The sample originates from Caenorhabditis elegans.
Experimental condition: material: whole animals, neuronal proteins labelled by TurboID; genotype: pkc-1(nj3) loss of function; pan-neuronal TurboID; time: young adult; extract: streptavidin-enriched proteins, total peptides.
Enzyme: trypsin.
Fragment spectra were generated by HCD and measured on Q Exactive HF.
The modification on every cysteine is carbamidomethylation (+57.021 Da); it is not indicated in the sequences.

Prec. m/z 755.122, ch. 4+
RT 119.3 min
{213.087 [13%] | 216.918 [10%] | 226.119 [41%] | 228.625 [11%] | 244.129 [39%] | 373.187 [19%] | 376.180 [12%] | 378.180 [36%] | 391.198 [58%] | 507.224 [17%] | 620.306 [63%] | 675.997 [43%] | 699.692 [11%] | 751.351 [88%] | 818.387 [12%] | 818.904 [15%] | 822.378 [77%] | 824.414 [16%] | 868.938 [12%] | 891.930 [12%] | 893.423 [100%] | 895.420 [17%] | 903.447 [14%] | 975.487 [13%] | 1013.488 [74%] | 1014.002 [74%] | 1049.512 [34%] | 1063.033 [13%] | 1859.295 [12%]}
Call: DKFPDIPIHVHTHDTSGAGVAAMLECAK, probable, 90%
Modifications: only the fixed ones | Formula: C131H205N37O41S2 | Matched intensity: 76% | Protein match: Pyruvate carboxylase 1 (pyc-1, O17732) | Residues: 757-784 | Neutral mass: 3016.459 Da | Order taken from the database: D1-K2, P4-A18, C26-K28
Annotation:
y3+ +CAK	378.18
y4+ +E	507.22
y5+ +L	620.31
y6+ +M	751.35
y6++	376.18
y7+ +A	822.38
y8+ +A	893.42
y10+ +GV	1049.51
b2+ +DK	244.13
b3+ +F	391.20
b19++	1013.49
b19+++	676.00
b20++ +V	1063.03
b2-H2O+	226.12
b3-H2O+	373.19
int PD	213.09